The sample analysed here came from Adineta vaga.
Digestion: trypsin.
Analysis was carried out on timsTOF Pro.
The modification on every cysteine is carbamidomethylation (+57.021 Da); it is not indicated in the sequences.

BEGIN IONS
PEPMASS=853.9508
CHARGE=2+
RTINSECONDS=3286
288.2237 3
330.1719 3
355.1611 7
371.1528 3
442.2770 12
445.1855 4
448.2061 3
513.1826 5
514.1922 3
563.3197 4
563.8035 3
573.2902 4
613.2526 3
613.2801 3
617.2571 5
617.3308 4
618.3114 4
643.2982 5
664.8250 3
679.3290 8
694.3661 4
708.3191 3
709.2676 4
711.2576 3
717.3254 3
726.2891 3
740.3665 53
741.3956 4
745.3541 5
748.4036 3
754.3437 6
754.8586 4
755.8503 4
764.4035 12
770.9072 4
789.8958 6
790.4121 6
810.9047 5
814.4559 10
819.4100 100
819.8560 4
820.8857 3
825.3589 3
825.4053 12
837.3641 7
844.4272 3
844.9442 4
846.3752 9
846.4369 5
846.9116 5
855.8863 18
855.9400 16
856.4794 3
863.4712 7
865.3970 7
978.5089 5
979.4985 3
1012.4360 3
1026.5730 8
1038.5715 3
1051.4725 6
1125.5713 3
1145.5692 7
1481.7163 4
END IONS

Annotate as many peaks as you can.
[(617.3308, "y5"), (764.4035, "y6 +F"), (863.4712, "y7 +V"), (978.5089, "y8 +D"), (1125.5713, "y9 +F"), (740.3665, "y12(2+) +PEQ"), (789.8958, "y13(2+) +V"), (844.4272, "b7"), (846.4369, "y7-NH3"), (618.3114, "y10-H2O(2+)"), (844.9442, "parent-H2O(2+)"), (355.1611, "int. PEQ"), (617.2571, "int. PEQFD")]

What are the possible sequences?
KVPEQFDVFQNSIR (high)

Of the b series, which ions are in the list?
b7.

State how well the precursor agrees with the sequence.
Expected m/z 853.9467; deviation +4.8 ppm.

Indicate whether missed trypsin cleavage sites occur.
Total missed: 1 (after K1).

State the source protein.
AP-1 complex subunit gamma (EDS130_LOCUS9428, A0A813Z6F5, Adineta ricciae), residues 202 to 215 (shared; other genes: 9).